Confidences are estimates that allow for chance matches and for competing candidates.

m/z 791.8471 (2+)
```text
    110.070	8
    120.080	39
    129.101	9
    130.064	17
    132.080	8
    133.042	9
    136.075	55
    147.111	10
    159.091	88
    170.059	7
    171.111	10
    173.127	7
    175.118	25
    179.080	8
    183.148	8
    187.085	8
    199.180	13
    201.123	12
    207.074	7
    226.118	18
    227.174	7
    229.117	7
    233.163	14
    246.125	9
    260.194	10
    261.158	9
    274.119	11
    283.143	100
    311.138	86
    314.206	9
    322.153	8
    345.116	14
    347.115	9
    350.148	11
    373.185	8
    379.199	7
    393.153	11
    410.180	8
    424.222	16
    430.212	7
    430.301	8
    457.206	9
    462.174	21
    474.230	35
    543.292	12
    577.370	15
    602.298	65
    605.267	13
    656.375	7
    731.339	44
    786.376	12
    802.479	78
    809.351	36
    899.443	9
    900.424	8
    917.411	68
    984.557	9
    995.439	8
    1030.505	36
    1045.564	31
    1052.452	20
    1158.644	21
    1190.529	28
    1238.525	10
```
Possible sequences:
1) (+43.01)-YWC(+57.02)LWEGAQNGR [0.85]
2) another sequence or form [0.15]
Mods: carbamylation on the N-terminus and carbamidomethylation on C3 | Elemental formula: C70H95N21O20S | Error: +0.9 ppm | Matched intensity: 33% | Protein: Polymeric immunoglobulin receptor (PIGR, P01833) | Location: 383-394 | Protein's organism: Homo sapiens
What each peak is:
| m/z | ion |
|---|---|
| 175.118 | y1 |
| 602.298 | y6 |
| 731.339 | y7 |
| 917.411 | y8 |
| 1030.505 | y9 |
| 1190.529 | y10 |
| 207.074 | b1 |
| 393.153 | b2 |
| 179.080 | a1 |
| 133.042 | Imm-C(cam) |
| 136.075 | Imm-Y |
| 159.091 | Imm-W |

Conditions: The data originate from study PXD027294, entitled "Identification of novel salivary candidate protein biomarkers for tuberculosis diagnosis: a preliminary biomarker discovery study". This one is from Homo sapiens. Recorded for this sample: material: saliva. The proteins underwent trypsin digestion. Setup: Q Exactive, HCD.